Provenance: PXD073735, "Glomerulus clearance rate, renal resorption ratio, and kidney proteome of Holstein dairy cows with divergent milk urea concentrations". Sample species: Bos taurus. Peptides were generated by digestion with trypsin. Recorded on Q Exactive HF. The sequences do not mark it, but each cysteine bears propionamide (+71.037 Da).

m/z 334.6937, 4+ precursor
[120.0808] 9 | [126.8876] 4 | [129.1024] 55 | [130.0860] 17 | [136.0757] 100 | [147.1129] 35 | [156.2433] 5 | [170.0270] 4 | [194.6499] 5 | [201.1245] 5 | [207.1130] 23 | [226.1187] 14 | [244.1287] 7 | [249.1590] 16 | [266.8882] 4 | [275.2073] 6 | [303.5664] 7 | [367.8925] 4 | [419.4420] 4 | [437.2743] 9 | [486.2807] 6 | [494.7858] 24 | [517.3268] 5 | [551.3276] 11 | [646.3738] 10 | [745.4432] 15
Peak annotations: y1+ +K (147.11), y2+ +K (275.21), y3++ +L (194.65), y4+ +E (517.33), y5+ +E (646.37), y6+ +V (745.44), y7++ +K (437.27), y8++ +D (494.79), y9++ +I (551.33), y9+++ (367.89), y1-H2O+ (129.10), y1-NH3+ (130.09), y8-NH3++ (486.28), a2+ (207.11), int DK (244.13), imm. Y (136.08)
Putative peptide: AYIDKVEELKK (very high, 99%)
PTMs: none
Formula: C61H102N14O19
Calculated mass: 1334.7446 Da
Precursor mass error: +0.8 ppm
Explained intensity: 82%
Protein match: Acyl-CoA-binding protein (DBI, P07107)
Location: 73-83
Taxon: Bos taurus